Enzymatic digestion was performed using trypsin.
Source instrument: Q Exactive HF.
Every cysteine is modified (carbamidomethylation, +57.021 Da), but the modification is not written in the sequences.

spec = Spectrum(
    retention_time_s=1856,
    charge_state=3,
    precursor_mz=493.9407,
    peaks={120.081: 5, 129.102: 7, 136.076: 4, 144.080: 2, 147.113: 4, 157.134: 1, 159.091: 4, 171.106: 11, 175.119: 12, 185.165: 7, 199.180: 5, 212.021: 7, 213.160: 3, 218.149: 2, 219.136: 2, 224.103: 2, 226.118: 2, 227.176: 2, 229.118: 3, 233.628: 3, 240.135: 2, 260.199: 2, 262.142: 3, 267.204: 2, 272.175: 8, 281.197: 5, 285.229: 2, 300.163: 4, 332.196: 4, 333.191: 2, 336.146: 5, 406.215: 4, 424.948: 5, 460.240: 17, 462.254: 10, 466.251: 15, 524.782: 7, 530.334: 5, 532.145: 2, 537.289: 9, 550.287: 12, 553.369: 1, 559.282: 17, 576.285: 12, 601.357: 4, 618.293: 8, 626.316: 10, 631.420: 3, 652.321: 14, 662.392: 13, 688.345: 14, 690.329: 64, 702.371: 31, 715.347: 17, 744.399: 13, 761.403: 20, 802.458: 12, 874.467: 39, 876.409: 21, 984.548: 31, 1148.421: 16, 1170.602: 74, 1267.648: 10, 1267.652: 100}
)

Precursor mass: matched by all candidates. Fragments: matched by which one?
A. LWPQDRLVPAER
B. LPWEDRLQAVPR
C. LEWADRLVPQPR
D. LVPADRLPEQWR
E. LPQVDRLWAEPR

Answer: D (LVPADRLPEQWR).

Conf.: 0.99
Peak labels: 159.091 W immonium, 175.119 y1, 185.165 a2, 213.160 b2, 550.287 y8++, 618.293 y4, 715.347 y5, 984.548 y7, 1170.602 y9, 1267.652 y10